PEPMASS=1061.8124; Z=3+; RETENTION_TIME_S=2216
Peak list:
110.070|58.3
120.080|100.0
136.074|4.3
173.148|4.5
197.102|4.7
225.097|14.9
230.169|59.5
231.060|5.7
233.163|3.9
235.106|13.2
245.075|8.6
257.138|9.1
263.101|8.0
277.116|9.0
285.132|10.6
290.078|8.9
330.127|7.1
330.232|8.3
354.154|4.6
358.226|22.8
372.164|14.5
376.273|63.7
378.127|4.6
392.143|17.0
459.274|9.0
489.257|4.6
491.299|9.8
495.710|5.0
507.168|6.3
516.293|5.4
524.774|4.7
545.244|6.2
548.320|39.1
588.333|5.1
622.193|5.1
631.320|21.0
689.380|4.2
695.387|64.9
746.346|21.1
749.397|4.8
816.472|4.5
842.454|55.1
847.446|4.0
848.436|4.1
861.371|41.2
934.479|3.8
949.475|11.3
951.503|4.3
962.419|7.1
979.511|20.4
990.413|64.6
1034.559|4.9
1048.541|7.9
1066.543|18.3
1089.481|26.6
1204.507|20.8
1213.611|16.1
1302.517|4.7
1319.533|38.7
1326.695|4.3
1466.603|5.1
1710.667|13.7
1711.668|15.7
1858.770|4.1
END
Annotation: 376.273 = y1 +K[TMT6plex], 491.299 = y2 +D, 548.320 = y3 +G, 695.387 = y4 +F, 842.454 = y5 +F, 979.511 = y6 +H, 1066.543 = y7 +S, 1213.611 = y8 +F, 1326.695 = y9 +I, 358.226 = b1 +[TMT6plex]-Q, 459.274 = b2 +T, 516.293 = b3 +G, 631.320 = b4 +D, 746.346 = b5 +D, 861.371 = b6 +D, 990.413 = b7 +E, 1089.481 = b8 +V, 1204.507 = b9 +D, 1319.533 = b10 +D, 1466.603 = b11 +F, 1710.667 = b13 +ED, 1048.541 = y7-H2O, 524.774 = y7-H2O++, 1302.517 = b10-NH3, 330.232 = a1, 962.419 = a7, 197.102 = int. SH-CO, 225.097 = int. SH, 231.060 = int. DD, 235.106 = int. FS, 245.075 = int. DE, 257.138 = int. HF-CO, 263.101 = int. DF, 277.116 = int. FE, 285.132 = int. HF, 330.127 = int. VDD, 354.154 = int. FSH-H2O, 372.164 = int. FSH, 378.127 = int. DDF, 392.143 = int. DFE, 507.168 = int. DDFE, 110.070 = imm(H), 120.080 = imm(F), 230.169 = intact tag, 1711.668 = b13 isotope
Peptide: [TMT6plex]-QTGDDDEVDDFEDFIFSHFFGDK[TMT6plex]
Conf.: 0.99
Other candidates: nothing close
Modifications: a TMT 6/10/11-plex tag on the N-terminus and a TMT 6/10/11-plex tag on K23 | Theoretical neutral mass: 3182.4399 Da | Share of listed intensity explained: 91% | Bonds covered: 21 of 22 | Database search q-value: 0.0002

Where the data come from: The proteins had been digested by trypsin. Which fragmentation method? HCD.